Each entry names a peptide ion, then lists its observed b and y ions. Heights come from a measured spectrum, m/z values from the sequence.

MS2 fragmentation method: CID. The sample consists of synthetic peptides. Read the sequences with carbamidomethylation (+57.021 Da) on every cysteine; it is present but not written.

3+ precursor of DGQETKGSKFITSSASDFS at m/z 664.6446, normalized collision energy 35
253.118/3 y2+ | 301.114/1 b3+ | 368.145/1 y3+ | 402.180/1 b8++
430.157/1 b4+ | 455.177/2 y4+ | 466.228/1 b9++ | 526.214/1 y5+
531.205/2 b5+ | 539.762/3 b10++ | 595.290/4 y11++ | 596.304/10 b11++
613.246/3 y6+ | 638.806/4 y12++ | 646.828/26 b12++ | 659.299/1 b6+
690.344/5 b13++ | 700.278/2 y7+ | 716.321/2 b7+ | 731.365/1 y14++
733.860/3 b14++ | 769.378/14 b15++ | 781.888/1 y15++ | 801.326/4 y8+
803.353/4 b8+ | 812.894/12 b16++ | 846.410/3 y16++ | 870.408/100 b17++
910.439/1 y17++ | 914.410/1 y9+ | 931.448/1 b9+ | 943.942/50 b18++
1061.479/1 y10+ | 1078.516/1 b10+ | 1276.606/1 y12+ | 1292.648/1 b12+
1691.812/1 y16+

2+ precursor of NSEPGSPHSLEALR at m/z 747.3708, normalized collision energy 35
288.203/1 y2+ | 331.125/4 b3+ | 359.240/4 y3+ | 403.675/1 b8++
413.233/1 y7++ | 428.178/1 b4+ | 447.191/1 b9++ | 461.759/3 y8++
485.199/1 b5+ | 488.283/3 y4+ | 505.275/2 y9++ | 568.254/1 b11++
572.231/4 b6+ | 582.312/100 y11++ | 601.367/3 y5+ | 603.773/1 b12++
646.833/5 y12++ | 660.315/1 b13++ | 669.284/1 b7+ | 688.399/7 y6+
690.349/5 y13++ | 806.343/2 b8+ | 825.458/2 y7+ | 893.375/1 b9+
922.510/26 y8+ | 1006.459/2 b10+ | 1009.543/3 y9+ | 1066.564/3 y10+
1135.501/3 b11+ | 1163.617/36 y11+ | 1206.539/1 b12+ | 1292.659/1 y12+
1319.623/3 b13+

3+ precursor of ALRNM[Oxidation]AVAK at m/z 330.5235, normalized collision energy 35
147.113/12 y1+ | 159.113/3 y3++ | 171.118/6 b3++ | 185.128/12 b2+
218.150/7 y2+ | 228.140/2 b4++ | 268.149/6 y5++ | 301.658/13 b5++
317.218/32 y3+ | 325.171/100 y6++ | 337.176/5 b6++ | 341.230/4 b3+
386.710/8 b7++ | 388.255/33 y4+ | 403.221/91 y7++ | 422.229/7 b8++
455.272/3 b4+ | 459.763/22 y8++ | 535.291/1 y5+ | 602.308/1 b5+
649.334/1 y6+ | 673.345/1 b6+ | 843.451/1 b8+

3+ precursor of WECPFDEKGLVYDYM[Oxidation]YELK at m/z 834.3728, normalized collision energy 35
260.197/1 y2+ | 316.129/11 b2+ | 350.173/1 y5++ | 389.239/1 y3+
431.704/1 y6++ | 476.160/17 b3+ | 489.218/2 y7++ | 552.303/4 y4+
570.750/11 y8++ | 573.213/1 b4+ | 575.237/1 b9++ | 620.284/4 y9++
631.779/3 b10++ | 681.313/7 b11++ | 699.338/4 y5+ | 705.336/2 y11++
720.281/4 b5+ | 762.845/2 b12++ | 769.384/4 y12++ | 820.359/6 b13++
835.308/1 b6+ | 862.401/12 y6+ | 891.419/5 y14++ | 901.890/1 b14++
964.351/5 b7+ | 975.408/1 b15++ | 977.428/17 y7+ | 1013.479/97 y16++
1056.940/1 b16++ | 1092.446/1 b8+ | 1093.495/100 y17++ | 1121.461/4 b17++
1140.492/34 y8+ | 1149.467/4 b9+ | 1178.003/2 b18++ | 1239.560/10 y9+
1262.551/2 b10+ | 1352.644/1 y10+ | 1361.620/2 b11+ | 1409.666/2 y11+
1524.683/1 b12+ | 1537.761/1 y12+ | 1639.710/1 b13+ | 1666.803/1 y13+
1928.899/1 y15+